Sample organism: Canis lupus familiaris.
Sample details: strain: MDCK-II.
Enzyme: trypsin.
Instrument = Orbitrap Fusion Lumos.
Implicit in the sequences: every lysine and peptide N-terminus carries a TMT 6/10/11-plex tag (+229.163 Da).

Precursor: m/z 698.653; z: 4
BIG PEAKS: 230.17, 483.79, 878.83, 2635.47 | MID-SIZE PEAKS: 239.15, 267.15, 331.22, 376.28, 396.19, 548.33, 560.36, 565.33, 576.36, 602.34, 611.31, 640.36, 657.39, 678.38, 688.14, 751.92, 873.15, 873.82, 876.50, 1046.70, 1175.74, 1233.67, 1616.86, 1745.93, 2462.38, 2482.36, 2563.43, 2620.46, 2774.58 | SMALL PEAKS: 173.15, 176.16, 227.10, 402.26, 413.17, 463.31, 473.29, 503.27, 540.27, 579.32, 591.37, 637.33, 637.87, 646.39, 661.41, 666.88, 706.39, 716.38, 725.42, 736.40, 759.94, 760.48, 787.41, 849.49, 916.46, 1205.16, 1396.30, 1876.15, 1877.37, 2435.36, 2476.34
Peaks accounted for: y1 +K at 376.28; y3 +AE at 576.36; y5 +LK at 1046.70; y6 +E at 1175.74; y9 2+ +VED at 759.94; y10 +K at 1876.15; b1 +T at 331.22; b2 +A at 402.26; b3 +A at 473.29; b4 +E at 602.34; b5 +N at 716.38; b6 +A at 787.41; b7 +E at 916.46; b11 at 1616.86; b9-NH3 2+ at 678.38; p 2+ at 1396.30; intact tag at 230.17
Best candidate: TAAENAEKVEDELKAEK [almost certain]
Modified residues: only the fixed ones
Formula: C110[13C]16H211N25[15N]4O40
Matched intensity: 31%
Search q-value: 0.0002
Species: Canis lupus
Observed mass: 2790.583 Da